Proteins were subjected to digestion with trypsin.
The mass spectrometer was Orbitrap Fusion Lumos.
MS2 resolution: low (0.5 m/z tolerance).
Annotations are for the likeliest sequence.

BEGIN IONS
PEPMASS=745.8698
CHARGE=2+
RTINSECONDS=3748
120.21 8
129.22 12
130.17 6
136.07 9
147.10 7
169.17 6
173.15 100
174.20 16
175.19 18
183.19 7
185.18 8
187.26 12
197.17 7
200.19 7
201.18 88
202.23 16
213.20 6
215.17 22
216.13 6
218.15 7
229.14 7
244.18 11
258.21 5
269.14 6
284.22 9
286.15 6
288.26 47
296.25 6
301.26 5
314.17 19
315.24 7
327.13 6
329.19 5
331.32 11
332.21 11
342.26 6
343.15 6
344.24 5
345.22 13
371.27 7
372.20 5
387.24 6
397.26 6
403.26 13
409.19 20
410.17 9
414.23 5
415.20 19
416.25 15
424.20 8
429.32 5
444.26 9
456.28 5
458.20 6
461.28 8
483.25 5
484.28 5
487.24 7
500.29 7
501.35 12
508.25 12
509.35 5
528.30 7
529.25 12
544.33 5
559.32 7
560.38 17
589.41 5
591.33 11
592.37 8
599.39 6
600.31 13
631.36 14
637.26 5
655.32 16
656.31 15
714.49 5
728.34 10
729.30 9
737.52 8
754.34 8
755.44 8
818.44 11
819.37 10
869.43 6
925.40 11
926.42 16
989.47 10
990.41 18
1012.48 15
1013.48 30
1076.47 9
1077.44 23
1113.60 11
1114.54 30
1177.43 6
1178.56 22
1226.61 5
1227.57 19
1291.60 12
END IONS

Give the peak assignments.
* 120.21 = imm F
* 136.07 = imm Y
* 173.15 = a2
* 175.19 = y1
* 183.19 = b2-H2O
* 201.18 = b2
* 286.15 = a3
* 296.25 = b3-H2O
* 314.17 = b3
* 387.24 = a4
* 397.26 = b4-H2O
* 409.19 = y3
* 415.20 = b4
* 508.25 = y4
* 509.35 = y4+i
* 559.32 = b6
* 589.41 = y10²⁺
* 655.32 = y5
* 818.44 = y6 or b8-H2O
* 989.47 = y8
* 1076.47 = y9
* 1177.43 = y10

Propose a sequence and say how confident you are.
{"TVLTSGNYFVSM[Oxidation]R": "99%"}

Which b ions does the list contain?
b2, b3, b4 and b6.